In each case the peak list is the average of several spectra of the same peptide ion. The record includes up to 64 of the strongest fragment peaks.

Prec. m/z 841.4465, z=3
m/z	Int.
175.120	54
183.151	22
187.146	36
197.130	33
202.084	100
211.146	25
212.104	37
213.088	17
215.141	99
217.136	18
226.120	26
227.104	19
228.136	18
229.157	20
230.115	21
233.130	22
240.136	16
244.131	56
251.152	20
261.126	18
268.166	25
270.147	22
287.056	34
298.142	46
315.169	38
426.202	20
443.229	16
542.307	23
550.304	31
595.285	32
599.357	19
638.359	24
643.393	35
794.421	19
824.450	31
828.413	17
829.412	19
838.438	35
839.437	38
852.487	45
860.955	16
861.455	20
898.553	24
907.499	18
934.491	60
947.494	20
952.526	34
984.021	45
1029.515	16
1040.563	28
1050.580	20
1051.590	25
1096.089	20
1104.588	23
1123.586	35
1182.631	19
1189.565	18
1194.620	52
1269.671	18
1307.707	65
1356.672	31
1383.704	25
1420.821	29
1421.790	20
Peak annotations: 175.120 [y1]; 202.084 [b2]; 315.169 [b3]; 426.202 [b4-NH3]; 443.229 [b4]; 595.285 [y4]; 638.359 [b6-NH3]; 794.421 [y6]; 860.955 [y15++]; 861.455 [y15++ 13C]; 907.499 [y7]; 934.491 [y16++]; 984.021 [y17++]; 1040.563 [y18++]; 1096.089 [y19-NH3++]; 1104.588 [y19++]; 1123.586 [y9]; 1194.620 [y10]; 1307.707 [y11]
ID: SNIQLVFN[+0.9840]NAILASEIAKEYQR
Estimated confidence: 50%
Other possibilities: SNIQLVFNN[+0.9840]AILASEIAKEYQR (45%)
Same sequence; the site is what is uncertain.

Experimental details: Organism(s): Escherichia coli. Fragmentation method: HCD.